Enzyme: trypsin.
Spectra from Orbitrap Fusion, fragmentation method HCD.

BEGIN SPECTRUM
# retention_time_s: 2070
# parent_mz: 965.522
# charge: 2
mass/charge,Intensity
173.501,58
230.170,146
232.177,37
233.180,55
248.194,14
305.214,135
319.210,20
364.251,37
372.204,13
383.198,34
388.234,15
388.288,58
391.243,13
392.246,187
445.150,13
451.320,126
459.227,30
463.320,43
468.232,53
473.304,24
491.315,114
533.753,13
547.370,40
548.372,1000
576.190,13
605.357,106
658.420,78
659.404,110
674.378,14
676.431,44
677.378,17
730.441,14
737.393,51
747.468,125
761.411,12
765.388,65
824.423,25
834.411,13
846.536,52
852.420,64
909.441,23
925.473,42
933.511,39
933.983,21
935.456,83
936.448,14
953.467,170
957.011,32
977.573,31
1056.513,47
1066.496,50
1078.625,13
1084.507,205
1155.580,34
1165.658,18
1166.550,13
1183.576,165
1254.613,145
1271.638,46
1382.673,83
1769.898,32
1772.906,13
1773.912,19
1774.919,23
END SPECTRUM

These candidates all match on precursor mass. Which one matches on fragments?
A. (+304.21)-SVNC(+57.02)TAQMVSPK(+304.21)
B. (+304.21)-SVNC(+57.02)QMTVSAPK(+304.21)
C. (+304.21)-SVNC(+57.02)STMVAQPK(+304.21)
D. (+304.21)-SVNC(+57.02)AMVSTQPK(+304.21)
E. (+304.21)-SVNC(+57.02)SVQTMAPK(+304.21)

The answer is C.

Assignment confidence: almost certain
Matched peaks:
451.320 → y1
548.372 → y2
676.431 → y3
747.468 → y4
846.536 → y5
977.573 → y6
1078.625 → y7
1165.658 → y8
392.246 → b1
491.315 → b2
605.357 → b3
765.388 → b4
852.420 → b5
953.467 → b6
1084.507 → b7
1183.576 → b8
1254.613 → b9
1382.673 → b10
658.420 → y3-H2O
659.404 → y3-NH3
730.441 → y4-NH3
473.304 → b2-H2O
834.411 → b5-H2O
935.456 → b6-H2O
936.448 → b6-NH3
1066.496 → b7-H2O
1166.550 → b8-NH3
364.251 → a1
463.320 → a2
737.393 → a4
824.423 → a5
925.473 → a6
1056.513 → a7
1155.580 → a8
957.011 → prec-NH3²⁺
305.214 → tag ion